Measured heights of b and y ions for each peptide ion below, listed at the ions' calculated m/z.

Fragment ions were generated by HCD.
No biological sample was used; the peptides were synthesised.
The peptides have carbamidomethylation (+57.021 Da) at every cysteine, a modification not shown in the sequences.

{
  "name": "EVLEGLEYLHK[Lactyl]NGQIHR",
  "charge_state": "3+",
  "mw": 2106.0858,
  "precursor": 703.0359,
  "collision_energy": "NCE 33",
  "m_z": [818.931, 1061.560, 883.453, 924.501, 939.995, 229.118, 175.119, 531.284, 724.385, 669.357, 733.879, 1174.644, 312.178, 587.826, 610.342, 790.421, 1337.707, 425.262, 342.202, 1466.750, 553.320, 989.529],
  "y": [100, 60, 55, 49, 45, 38, 34, 34, 33, 29, 24, 21, 15, 14, 13, 13, 8, 7, 5, 5, 3, 2],
  "label": ["y13++", "y8+", "y14++", "y7+", "y15++", "b2+", "y1+", "y8++", "y6+", "y10++", "y11++", "y9+", "y2+", "y9++", "y5+", "y12++", "y10+", "y3+", "b3+", "y11+", "y4+", "y16++"]
}

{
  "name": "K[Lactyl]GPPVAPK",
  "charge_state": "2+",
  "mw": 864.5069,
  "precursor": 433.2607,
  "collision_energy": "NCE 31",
  "m_z": [608.377, 665.398, 244.166, 258.145, 304.692, 147.113, 622.356, 355.198, 511.324, 315.203, 551.319, 256.166, 452.250, 414.271, 719.409],
  "y": [100, 61, 60, 44, 38, 30, 28, 26, 23, 16, 11, 4, 4, 3, 1],
  "label": ["y6+", "y7+", "y2+", "b2+", "y6++", "y1+", "b6+", "b3+", "y5+", "y3+", "b5+", "y5++", "b4+", "y4+", "b7+"]
}

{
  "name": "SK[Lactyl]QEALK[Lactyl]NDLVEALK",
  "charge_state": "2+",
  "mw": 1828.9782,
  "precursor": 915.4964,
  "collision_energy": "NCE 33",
  "m_z": [901.499, 288.155, 460.277, 416.214, 147.113, 331.234, 260.197, 559.345, 545.257, 672.429, 1101.615, 616.294, 787.456, 842.444, 1214.699, 729.378],
  "y": [100, 61, 23, 23, 22, 16, 14, 11, 9, 8, 8, 6, 5, 4, 4, 3],
  "label": ["y8+", "b2+", "y4+", "b3+", "y1+", "y3+", "y2+", "y5+", "b4+", "y6+", "y9+", "b5+", "y7+", "b14++", "y10+", "b6+"]
}

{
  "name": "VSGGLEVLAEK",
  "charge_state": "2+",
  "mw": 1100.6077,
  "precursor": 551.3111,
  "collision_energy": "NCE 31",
  "m_z": [1002.547, 915.515, 187.108, 688.388, 147.113, 858.493, 559.345, 460.277, 347.193, 276.155, 543.277, 801.472, 301.151, 414.235, 401.239, 955.509, 826.467, 755.430, 344.697, 642.346, 458.261],
  "y": [100, 90, 54, 39, 22, 22, 21, 20, 18, 14, 11, 9, 7, 6, 4, 1, 1, 1, 1, 1, 1],
  "label": ["y10+", "y9+", "b2+", "y6+", "y1+", "y8+", "y5+", "y4+", "y3+", "y2+", "b6+", "y7+", "b4+", "b5+", "y7++", "b10+", "b9+", "b8+", "y6++", "b7+", "y9++"]
}

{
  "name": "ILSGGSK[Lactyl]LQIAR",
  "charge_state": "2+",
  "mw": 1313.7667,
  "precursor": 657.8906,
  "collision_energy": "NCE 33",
  "m_z": [175.119, 487.299, 359.240, 246.156, 428.250, 314.207, 371.229, 227.175, 1001.574],
  "y": [100, 71, 55, 51, 29, 24, 14, 12, 12],
  "label": ["y1+", "y4+", "y3+", "y2+", "b5+", "b3+", "b4+", "b2+", "y9+"]
}

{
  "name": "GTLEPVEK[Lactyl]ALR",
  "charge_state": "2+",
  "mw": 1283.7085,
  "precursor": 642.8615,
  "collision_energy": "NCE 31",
  "m_z": [884.520, 442.764, 175.119, 1013.563, 688.399, 272.160, 288.203, 559.356, 159.076, 401.203, 787.467, 1126.647, 359.240, 997.520, 597.324, 614.351, 498.256, 394.237, 926.483, 344.703],
  "y": [100, 27, 25, 17, 15, 15, 10, 9, 8, 8, 8, 6, 5, 3, 2, 2, 2, 1, 1, 1],
  "label": ["y7+", "y7++", "y1+", "y8+", "y5+", "b3+", "y2+", "y4+", "b2+", "b4+", "y6+", "y9+", "y3+", "b9+", "b6+", "y10++", "b5+", "y6++", "b8+", "y5++"]
}

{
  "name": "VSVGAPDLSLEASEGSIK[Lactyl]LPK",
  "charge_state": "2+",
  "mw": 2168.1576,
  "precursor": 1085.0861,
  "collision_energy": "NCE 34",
  "m_z": [244.166, 1101.615, 1230.658, 1030.578, 1430.774, 1755.938, 557.366, 357.250, 814.503, 1343.742, 187.108, 147.113, 414.235, 343.198, 670.450, 943.546, 1543.858, 757.482],
  "y": [100, 53, 50, 48, 48, 43, 35, 31, 31, 28, 26, 25, 21, 16, 15, 13, 13, 7],
  "label": ["y2+", "y10+", "y11+", "y9+", "y13+", "y16+", "y4+", "y3+", "y7+", "y12+", "b2+", "y1+", "b5+", "b4+", "y5+", "y8+", "y14+", "y6+"]
}

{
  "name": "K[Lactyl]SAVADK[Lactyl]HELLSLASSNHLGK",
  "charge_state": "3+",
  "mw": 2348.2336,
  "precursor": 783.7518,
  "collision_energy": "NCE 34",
  "m_z": [359.193, 1013.537, 813.421, 288.155, 1126.621, 742.384, 946.497, 555.775, 1368.748, 926.505, 1031.550, 1239.706, 147.113, 1075.066, 458.261, 317.218, 1223.627, 454.277, 753.407, 655.352, 1505.807, 204.134, 612.317, 853.465, 1110.543, 996.031, 668.859, 568.320, 491.254, 644.325, 712.375, 910.979, 981.500, 529.298],
  "y": [100, 81, 60, 51, 43, 43, 36, 32, 27, 26, 26, 25, 25, 25, 23, 21, 21, 17, 16, 15, 15, 14, 14, 13, 12, 11, 9, 8, 8, 8, 7, 7, 6, 5],
  "label": ["b3+", "y10+", "y8+", "b2+", "y11+", "y7+", "y17++", "b9++", "y13+", "y9+", "y19++", "y12+", "y1+", "y20++", "b4+", "y3+", "b10+", "y4+", "y14++", "y6+", "y14+", "y2+", "b10++", "y15++", "b9+", "y18++", "b11++", "y5+", "b8++", "b6+", "b12++", "y16++", "b8+", "b5+"]
}

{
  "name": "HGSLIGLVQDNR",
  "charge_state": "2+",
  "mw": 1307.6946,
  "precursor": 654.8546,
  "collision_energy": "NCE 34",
  "m_z": [175.119, 1171.643, 801.421, 195.088, 395.204, 289.162, 914.505, 1114.621, 282.120, 1027.589, 508.288, 510.777, 1020.547, 631.316, 744.400, 532.247, 404.189],
  "y": [100, 91, 90, 76, 71, 65, 56, 48, 33, 27, 22, 10, 10, 9, 8, 5, 4],
  "label": ["y1+", "y11+", "y7+", "b2+", "b4+", "y2+", "y8+", "y10+", "b3+", "y9+", "b5+", "b10++", "b10+", "y5+", "y6+", "y4+", "y3+"]
}

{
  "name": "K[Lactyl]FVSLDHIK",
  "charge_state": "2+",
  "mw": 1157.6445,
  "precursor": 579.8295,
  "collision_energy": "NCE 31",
  "m_z": [147.113, 712.399, 811.467, 397.256, 348.192, 958.536, 447.260, 534.292, 260.197, 625.367, 512.283, 762.403, 899.462, 450.235, 324.192],
  "y": [100, 57, 53, 40, 40, 34, 24, 21, 19, 18, 12, 11, 9, 9, 6],
  "label": ["y1+", "y6+", "y7+", "y3+", "b2+", "y8+", "b3+", "b4+", "y2+", "y5+", "y4+", "b6+", "b7+", "b7++", "b5++"]
}